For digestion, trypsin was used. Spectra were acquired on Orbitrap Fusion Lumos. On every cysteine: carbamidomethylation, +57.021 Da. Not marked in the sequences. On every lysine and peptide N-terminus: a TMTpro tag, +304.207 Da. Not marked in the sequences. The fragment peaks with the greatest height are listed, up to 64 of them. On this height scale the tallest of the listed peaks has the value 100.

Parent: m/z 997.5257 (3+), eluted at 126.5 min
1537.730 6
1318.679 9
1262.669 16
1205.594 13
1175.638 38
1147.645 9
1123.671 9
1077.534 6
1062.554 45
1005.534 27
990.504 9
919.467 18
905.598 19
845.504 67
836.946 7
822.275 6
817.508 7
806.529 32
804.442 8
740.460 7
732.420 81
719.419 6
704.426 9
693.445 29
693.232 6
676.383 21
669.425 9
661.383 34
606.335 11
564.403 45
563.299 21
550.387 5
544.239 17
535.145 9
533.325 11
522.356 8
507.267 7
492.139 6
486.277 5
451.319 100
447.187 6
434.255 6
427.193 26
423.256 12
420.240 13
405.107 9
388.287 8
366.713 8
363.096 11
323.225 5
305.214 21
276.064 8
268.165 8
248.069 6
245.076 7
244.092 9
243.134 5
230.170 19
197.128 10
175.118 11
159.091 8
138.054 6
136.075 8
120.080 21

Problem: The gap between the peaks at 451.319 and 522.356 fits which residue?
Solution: The spacing comes out at 71.037. That corresponds to alanine (A), residue mass 71.037.

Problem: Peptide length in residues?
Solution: Its length is 21 residues.

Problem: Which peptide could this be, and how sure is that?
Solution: EEIQDASQLPPSFDLFEAFAK
Match confidence: 0.99
Next best: none in contention

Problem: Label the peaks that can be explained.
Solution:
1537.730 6 [?]
1318.679 9 [b9]
1262.669 16 [?]
1205.594 13 [b8]
1175.638 38 [?]
1147.645 9 [?]
1123.671 9 [?]
1077.534 6 [b7]
1062.554 45 [?]
1005.534 27 [?]
990.504 9 [b6]
919.467 18 [b5]
905.598 19 [?]
845.504 67 [?]
836.946 7 [y12²⁺]
822.275 6 [?]
817.508 7 [?]
806.529 32 [?]
804.442 8 [b4]
740.460 7 [y4]
732.420 81 [?]
719.419 6 [?]
704.426 9 [?]
693.445 29 [?]
693.232 6 [?]
676.383 21 [b3]
669.425 9 [y3]
661.383 34 [?]
606.335 11 [?]
564.403 45 [?]
563.299 21 [b2]
550.387 5 [?]
544.239 17 [internal PPSFD]
535.145 9 [?]
533.325 11 [?]
522.356 8 [y2]
507.267 7 [?]
492.139 6 [?]
486.277 5 [?]
451.319 100 [y1]
447.187 6 [internal PSFD]
434.255 6 [b1]
427.193 26 [?]
423.256 12 [?]
420.240 13 [?]
405.107 9 [?]
388.287 8 [?]
366.713 8 [?]
363.096 11 [?]
323.225 5 [?]
305.214 21 [cleaved tag]
276.064 8 [?]
268.165 8 [?]
248.069 6 [?]
245.076 7 [?]
244.092 9 [?]
243.134 5 [?]
230.170 19 [?]
197.128 10 [?]
175.118 11 [?]
159.091 8 [?]
138.054 6 [?]
136.075 8 [?]
120.080 21 [immonium F]
Probable co-eluting peptide: DLQAICGLSCDELSSMVLELK, 3+, precursor 997.19. Ions: b2 533.325, y2 564.403, b3 661.383, y3 693.445, b4 732.420, y4 806.529, b5 845.504, y5 905.598, b6 1005.534, b7 1062.554, y7 1123.671, b8 1175.638, b9 1262.669, b11 1537.730